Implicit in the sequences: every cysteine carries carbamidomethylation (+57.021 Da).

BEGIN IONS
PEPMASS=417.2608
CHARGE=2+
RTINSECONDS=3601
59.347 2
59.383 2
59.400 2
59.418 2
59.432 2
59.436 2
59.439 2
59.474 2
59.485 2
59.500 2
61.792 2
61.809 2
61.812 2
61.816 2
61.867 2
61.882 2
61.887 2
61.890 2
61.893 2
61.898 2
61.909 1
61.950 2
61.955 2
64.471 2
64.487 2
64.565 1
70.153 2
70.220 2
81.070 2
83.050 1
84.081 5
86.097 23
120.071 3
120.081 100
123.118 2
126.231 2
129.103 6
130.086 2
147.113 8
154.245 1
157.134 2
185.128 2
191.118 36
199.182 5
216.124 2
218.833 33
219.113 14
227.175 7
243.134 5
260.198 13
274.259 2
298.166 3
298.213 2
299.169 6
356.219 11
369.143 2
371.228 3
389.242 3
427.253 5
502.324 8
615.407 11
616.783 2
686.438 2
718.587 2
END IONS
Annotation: 84.081 -> imm(K-NH3) | 86.097 -> imm(L/I) | 120.081 -> imm(F) | 129.103 -> y1-H2O | 130.086 -> y1-NH3 | 147.113 -> y1 | 157.134 -> internal AL-CO | 185.128 -> internal AL | 191.118 -> a2 | 199.182 -> internal LL-CO | 219.113 -> b2 | 227.175 -> internal LL | 243.134 -> internal LE | 260.198 -> y2 | 298.213 -> internal ALL | 356.219 -> internal LLE | 371.228 -> y3-H2O | 389.242 -> y3 | 427.253 -> internal ALLE | 502.324 -> y4 | 615.407 -> y5
Call: FALLEIK (prob. 0.75); else FALLELK (prob. 0.20)
Precursor neutral mass: 832.507 Da

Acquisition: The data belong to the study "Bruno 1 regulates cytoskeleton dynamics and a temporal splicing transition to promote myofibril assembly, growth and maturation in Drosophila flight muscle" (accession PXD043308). The sample analysed here came from Drosophila melanogaster. The sample: material: flight muscle. The sample was digested using trypsin. Acquisition: HCD on Q Exactive HF.